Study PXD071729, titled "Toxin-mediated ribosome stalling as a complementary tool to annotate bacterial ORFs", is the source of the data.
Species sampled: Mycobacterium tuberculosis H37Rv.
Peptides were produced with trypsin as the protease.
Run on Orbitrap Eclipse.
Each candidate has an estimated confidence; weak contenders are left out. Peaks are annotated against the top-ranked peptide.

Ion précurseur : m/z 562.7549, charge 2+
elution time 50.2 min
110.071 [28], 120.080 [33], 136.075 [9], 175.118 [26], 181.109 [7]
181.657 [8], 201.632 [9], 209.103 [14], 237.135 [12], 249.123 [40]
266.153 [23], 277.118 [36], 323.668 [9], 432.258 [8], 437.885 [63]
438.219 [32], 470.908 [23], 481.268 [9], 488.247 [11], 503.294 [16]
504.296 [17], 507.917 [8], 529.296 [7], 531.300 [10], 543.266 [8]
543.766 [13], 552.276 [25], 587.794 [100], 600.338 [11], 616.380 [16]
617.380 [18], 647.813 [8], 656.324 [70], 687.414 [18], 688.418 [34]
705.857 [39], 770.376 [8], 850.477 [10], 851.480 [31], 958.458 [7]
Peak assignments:
  136.08 imm. Y
  175.12 y1
First choice: YSEWTPEGR
Match probability: 60%
Measured neutral mass: 1123.495 Da
Further peaks fit a co-eluting peptide: GSQYAIAGTVR, 2+, precursor 561.80. Ions: y4 432.26, y5 503.29, y6 616.38, y7 687.41, y8 850.48